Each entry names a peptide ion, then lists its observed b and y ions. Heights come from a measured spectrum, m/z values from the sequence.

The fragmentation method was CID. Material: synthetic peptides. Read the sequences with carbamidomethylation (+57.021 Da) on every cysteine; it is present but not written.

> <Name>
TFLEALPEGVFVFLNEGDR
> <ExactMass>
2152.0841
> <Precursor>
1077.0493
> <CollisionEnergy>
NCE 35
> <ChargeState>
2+
362.207;1 "b3"
476.210;2 "y4"
491.250;3 "b4"
562.287;6 "b5"
590.253;8 "y5"
598.309;3 "y10++"
675.371;16 "b6"
691.341;2 "y12++"
703.337;10 "y6"
739.867;3 "y13++"
772.424;3 "b7"
850.405;19 "y7"
896.449;6 "y16++"
901.467;4 "b8"
949.474;14 "y8"
952.991;3 "y17++"
958.488;3 "b9"
1057.556;9 "b10"
1096.542;12 "y9"
1195.611;4 "y10"
1204.625;6 "b11"
1252.632;3 "y11"
1303.693;10 "b12"
1381.675;1 "y12"
1450.762;2 "b13"
1478.727;100 "y13"
1563.846;2 "b14"
1591.812;4 "y14"
1677.889;1 "b15"
1806.931;1 "b16"
1978.980;1 "b18"

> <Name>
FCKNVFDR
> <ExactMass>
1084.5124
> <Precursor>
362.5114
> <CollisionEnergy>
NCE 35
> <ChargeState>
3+
175.119;12 "y1"
218.604;1 "b3++"
219.111;12 "y3++"
268.645;9 "y4++"
275.626;4 "b4++"
290.146;39 "y2"
308.106;12 "b2"
325.160;18 "b5++"
325.666;6 "y5++"
389.714;27 "y6++"
398.694;5 "b6++"
436.201;5 "b3"
437.214;100 "y3"
456.208;6 "b7++"
469.729;94 "y7++"
536.283;10 "y4"
550.244;12 "b4"
649.313;6 "b5"
650.326;6 "y5"
778.421;1 "y6"
796.381;1 "b6"

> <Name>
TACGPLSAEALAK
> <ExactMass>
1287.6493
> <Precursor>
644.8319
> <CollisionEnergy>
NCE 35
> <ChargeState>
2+
218.150;2 "y2"
331.234;1 "y3"
333.123;3 "b3"
345.195;1 "y7++"
390.144;3 "b4"
402.271;2 "y4"
450.263;2 "y9++"
478.774;1 "y10++"
487.197;1 "b5"
531.314;3 "y5"
558.790;100 "y11++"
594.308;3 "y12++"
600.281;2 "b6"
602.351;7 "y6"
687.313;1 "b7"
689.383;7 "y7"
758.350;1 "b8"
802.467;1 "y8"
887.393;1 "b9"
899.520;20 "y9"
956.541;31 "y10"
958.430;1 "b10"
1071.514;3 "b11"
1116.572;9 "y11"
1142.551;2 "b12"
1187.609;1 "y12"

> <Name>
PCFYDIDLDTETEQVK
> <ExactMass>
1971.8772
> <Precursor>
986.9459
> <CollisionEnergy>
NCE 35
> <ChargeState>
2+
374.240;3 "y3"
405.159;13 "b3"
475.227;1 "y8++"
503.282;4 "y4"
568.222;14 "b4"
589.283;1 "y10++"
604.330;14 "y5"
683.249;46 "b5"
703.338;1 "y12++"
733.373;8 "y6"
784.870;1 "y13++"
796.333;20 "b6"
834.420;37 "y7"
858.404;2 "y14++"
911.360;34 "b7"
938.419;3 "y15++"
949.447;48 "y8"
1024.444;11 "b8"
1062.531;47 "y9"
1139.471;24 "b9"
1177.558;100 "y10"
1240.519;4 "b10"
1290.642;51 "y11"
1369.562;6 "b11"
1405.669;39 "y12"
1470.609;2 "b12"
1568.733;23 "y13"
1599.652;3 "b13"
1715.801;26 "y14"
1727.710;3 "b14"
1826.779;3 "b15"
1875.832;1 "y15"

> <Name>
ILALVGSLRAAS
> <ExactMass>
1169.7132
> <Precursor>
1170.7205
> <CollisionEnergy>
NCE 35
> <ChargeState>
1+
404.225;2 "y4"
411.297;4 "b4"
510.365;6 "b5"
517.309;4 "y5"
567.386;6 "b6"
604.341;4 "y6"
654.419;7 "b7"
661.363;8 "y7"
760.431;7 "y8"
767.503;5 "b8"
873.515;12 "y9"
923.604;70 "b9"
944.552;9 "y10"
994.641;22 "b10"
1057.636;3 "y11"
1065.678;100 "b11"

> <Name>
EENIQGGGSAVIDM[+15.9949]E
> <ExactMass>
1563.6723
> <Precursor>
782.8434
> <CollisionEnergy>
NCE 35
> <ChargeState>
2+
259.092;7 "b2"
295.096;9 "y2"
373.135;11 "b3"
410.123;38 "y3"
486.219;17 "b4"
523.207;69 "y4"
614.278;36 "b5"
622.275;29 "y5"
671.299;11 "b6"
693.312;36 "y6"
728.321;11 "b7"
837.366;10 "y8"
872.374;14 "b9"
894.387;16 "y9"
943.412;22 "b10"
951.409;100 "y10"
1042.480;71 "b11"
1079.467;37 "y11"
1155.564;63 "b12"
1192.551;4 "y12"
1270.591;11 "b13"
1306.594;3 "y13"
1417.626;1 "b14"

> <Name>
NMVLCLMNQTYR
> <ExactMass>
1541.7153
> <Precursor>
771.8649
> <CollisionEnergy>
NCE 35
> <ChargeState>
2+
246.091;11 "b2"
338.182;23 "y2"
345.159;53 "b3"
439.230;38 "y3"
458.243;18 "b4"
463.232;1 "y7++"
543.247;6 "y8++"
567.289;27 "y4"
599.789;8 "y9++"
618.274;14 "b5"
649.323;23 "y10++"
681.331;86 "y5"
714.843;25 "y11++"
731.358;28 "b6"
812.372;70 "y6"
862.398;29 "b7"
925.456;46 "y7"
976.441;12 "b8"
1085.487;99 "y8"
1104.500;27 "b9"
1198.571;100 "y9"
1205.548;26 "b10"
1297.639;28 "y10"
1368.611;10 "b11"

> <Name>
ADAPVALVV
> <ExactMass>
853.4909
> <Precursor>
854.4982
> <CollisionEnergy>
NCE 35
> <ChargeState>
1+
258.108;1 "b3"
330.239;1 "y3"
355.161;1 "b4"
401.276;1 "y4"
454.230;5 "b5"
500.344;1 "y5"
525.267;10 "b6"
597.397;18 "y6"
638.351;53 "b7"
668.434;9 "y7"
737.419;100 "b8"
783.461;1 "y8"

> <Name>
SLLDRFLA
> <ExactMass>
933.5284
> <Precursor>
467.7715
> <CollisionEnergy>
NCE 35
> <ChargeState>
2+
201.123;17 "b2"
203.139;4 "y2"
293.171;1 "b5++"
311.171;1 "y5++"
314.207;7 "b3"
350.207;3 "y3"
367.713;6 "y6++"
423.248;100 "b7++"
424.255;6 "y7++"
506.309;2 "y4"
585.336;4 "b5"
621.336;15 "y5"
732.404;15 "b6"
734.420;41 "y6"
845.488;11 "b7"